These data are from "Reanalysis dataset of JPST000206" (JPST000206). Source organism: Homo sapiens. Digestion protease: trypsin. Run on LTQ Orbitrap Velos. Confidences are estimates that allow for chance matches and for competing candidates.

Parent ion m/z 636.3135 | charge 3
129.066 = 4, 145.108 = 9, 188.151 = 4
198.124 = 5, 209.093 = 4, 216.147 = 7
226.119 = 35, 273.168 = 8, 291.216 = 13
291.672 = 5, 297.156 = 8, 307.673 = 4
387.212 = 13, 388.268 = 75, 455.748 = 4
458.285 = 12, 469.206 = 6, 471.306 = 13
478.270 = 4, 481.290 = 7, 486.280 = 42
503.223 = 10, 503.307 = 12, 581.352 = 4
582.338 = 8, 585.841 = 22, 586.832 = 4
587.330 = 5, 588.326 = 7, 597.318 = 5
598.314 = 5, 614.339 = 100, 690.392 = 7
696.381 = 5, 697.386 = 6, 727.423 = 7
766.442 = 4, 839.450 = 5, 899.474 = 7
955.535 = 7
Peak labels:
291.216: y1
388.268: y2
273.168: b1
387.212: b3
486.280: b4
614.339: b5
839.450: b7
471.306: y3-H3PO4
727.423: y6-H3PO4
899.474: y8-H3PO4
598.314: y11-H3PO4++
597.318: b5-NH3
458.285: a4
129.066: int(AG)
198.124: int(QP-CO)
226.119: int(QP)
297.156: int(PQA)
469.206: int(PQAGD)
145.108: tag ion
Suggested sequence: (+144.10)-QGGVQPQAGDGAQT(+79.97)PK(+144.10)
Match probability: 0.99
Modifications: an iTRAQ 4-plex tag on the N-terminus, phosphorylation on T14 and an iTRAQ 4-plex tag on K16; Error: -0.1 ppm; Matched intensity: 73%; Cleavages seen: 7 of 15; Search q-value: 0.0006; Taxon: Homo sapiens; Observed mass: 1905.919 Da; Order taken from the database: P6-Q7, A8-T14